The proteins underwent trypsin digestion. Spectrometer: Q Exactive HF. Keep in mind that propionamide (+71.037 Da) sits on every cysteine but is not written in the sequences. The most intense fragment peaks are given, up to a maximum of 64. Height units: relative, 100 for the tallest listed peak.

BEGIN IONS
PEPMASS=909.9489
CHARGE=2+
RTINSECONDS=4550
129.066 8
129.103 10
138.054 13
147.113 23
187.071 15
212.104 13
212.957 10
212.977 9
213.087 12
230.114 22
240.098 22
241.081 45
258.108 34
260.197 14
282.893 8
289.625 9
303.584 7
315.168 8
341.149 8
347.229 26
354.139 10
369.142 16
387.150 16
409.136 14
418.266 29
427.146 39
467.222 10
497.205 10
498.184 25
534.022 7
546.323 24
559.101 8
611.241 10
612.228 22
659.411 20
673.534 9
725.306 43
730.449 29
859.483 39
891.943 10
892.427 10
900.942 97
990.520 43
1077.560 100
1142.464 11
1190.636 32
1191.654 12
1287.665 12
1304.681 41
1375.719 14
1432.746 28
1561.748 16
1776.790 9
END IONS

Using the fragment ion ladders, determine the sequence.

Neutral precursor mass: 1817.883 Da, from m/z 909.9489 at charge 2+.

We read the y series from the C-terminus, starting from water plus a proton (19.018):
y1 147.113: +128.095 = K
y2 260.197: +113.084 = L/I
y3 347.229: +87.032 = S
y4 418.266: +71.037 = A
y5 546.323: +128.057 = Q
y6 659.411: +113.088 = L/I
y7 730.449: +71.038 = A
y8 859.483: +129.034 = E
y9 990.520: +131.037 = M
y10 1077.560: +87.040 = S
y11 1190.636: +113.076 = L/I
y12 1304.681: +114.045 = N
y13 1375.719: +71.038 = A
y14 1432.746: +57.027 = G
Step from the last y ion to MH+: 386.14 = a gap that this step does not resolve

b ladder from the N-terminus, baseline proton = 1.007:
b2 258.108: +257.101 = a gap, perhaps A + W, or E + Q
b3 387.150: +129.042 = E

What the steps support is [gap 257.101]EGANLSMEALQASLK; they leave the rest open. L is written for L/I.

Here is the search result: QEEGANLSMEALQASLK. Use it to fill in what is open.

QE weighs 257.101, for the gap of 257.101.
Calculated mass 1817.883 Da; observed 1817.883 Da.

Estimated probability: 99%
Labelled peaks: 129.066 (GA internal); 129.103 (y1-H2O); 147.113 (y1); 187.071 (EG internal); 230.114 (a2); 240.098 (b2-H2O); 241.081 (b2-NH3); 258.108 (b2); 260.197 (y2); 315.168 (NLS internal); 347.229 (y3); 369.142 (b3-H2O); 387.150 (b3); 418.266 (y4); 427.146 (b4-NH3); 497.205 (b5-H2O); 498.184 (b5-NH3); 546.323 (y5); 611.241 (b6-H2O); 612.228 (b6-NH3); 659.411 (y6); 725.306 (b7-NH3); 730.449 (y7); 859.483 (y8); 900.942 (precursor-H2O 2+); 990.520 (y9); 1077.560 (y10); 1142.464 (b11-H2O); 1190.636 (y11); 1287.665 (y12-NH3); 1304.681 (y12); 1375.719 (y13); 1432.746 (y14)